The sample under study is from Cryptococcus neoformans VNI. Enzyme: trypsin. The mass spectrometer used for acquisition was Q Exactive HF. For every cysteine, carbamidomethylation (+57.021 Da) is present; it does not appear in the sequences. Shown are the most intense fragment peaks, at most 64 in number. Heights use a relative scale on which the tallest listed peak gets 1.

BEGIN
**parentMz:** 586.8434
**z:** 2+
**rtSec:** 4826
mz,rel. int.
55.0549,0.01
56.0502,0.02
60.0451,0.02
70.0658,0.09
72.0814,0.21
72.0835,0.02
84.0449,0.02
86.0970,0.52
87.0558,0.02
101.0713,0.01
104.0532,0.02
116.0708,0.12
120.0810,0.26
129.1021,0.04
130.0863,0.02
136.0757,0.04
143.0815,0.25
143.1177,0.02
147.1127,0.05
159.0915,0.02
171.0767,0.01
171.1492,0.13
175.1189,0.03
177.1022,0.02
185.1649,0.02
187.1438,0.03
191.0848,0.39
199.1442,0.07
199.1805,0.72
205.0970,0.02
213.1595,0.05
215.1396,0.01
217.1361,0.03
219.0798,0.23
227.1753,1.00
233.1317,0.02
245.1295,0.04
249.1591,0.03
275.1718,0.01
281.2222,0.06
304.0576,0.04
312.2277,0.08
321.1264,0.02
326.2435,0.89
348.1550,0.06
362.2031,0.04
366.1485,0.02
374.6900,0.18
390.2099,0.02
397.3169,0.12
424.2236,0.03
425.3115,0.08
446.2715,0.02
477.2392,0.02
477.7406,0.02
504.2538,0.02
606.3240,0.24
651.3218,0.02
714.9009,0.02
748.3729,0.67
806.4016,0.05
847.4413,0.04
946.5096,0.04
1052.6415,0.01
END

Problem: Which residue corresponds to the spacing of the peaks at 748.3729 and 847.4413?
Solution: The residue mass of valine (V) is 99.0684, which matches the gap of 99.0684.

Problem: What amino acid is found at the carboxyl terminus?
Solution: Arginine, written R.

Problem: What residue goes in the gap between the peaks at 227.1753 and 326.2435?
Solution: The gap is 99.0682, which matches valine (V), residue mass 99.0684.

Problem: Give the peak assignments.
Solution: 175.1189 is y1 +R, 390.2099 is y4 +GAS, 504.2538 is y5 +N, 651.3218 is y6 +F, 748.3729 is y7 +P, 374.6900 is y7++, 847.4413 is y8 +V, 424.2236 is y8++, 946.5096 is y9 +V, 227.1753 is b2 +LI, 326.2435 is b3 +V, 425.3115 is b4 +V, 199.1805 is a2, 397.3169 is a4, 171.1492 is internal VV-CO, 185.1649 is internal IV-CO, 199.1442 is internal VV, 213.1595 is internal IV, 245.1295 is internal PF, 312.2277 is internal IVV, 60.0451 is imm S, 70.0658 is imm P, 72.0814 is imm V, 86.0970 is imm L/I, 87.0558 is imm N, 120.0810 is imm F

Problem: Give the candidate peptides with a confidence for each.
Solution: LIVVPFNGASR (99%)

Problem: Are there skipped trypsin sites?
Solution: No.

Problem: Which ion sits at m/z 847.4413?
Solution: The peak at m/z 847.4413 is the ion y8, which here means the last 8 residues (VPFNGASR), charge 1+.

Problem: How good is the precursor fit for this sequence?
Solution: The calculated m/z is 586.8429, so the error is +0.8 ppm.

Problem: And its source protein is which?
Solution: Fatty acid synthase subunit alpha, fungi type (CNAG_02100, J9VSX5), residues 307 to 317.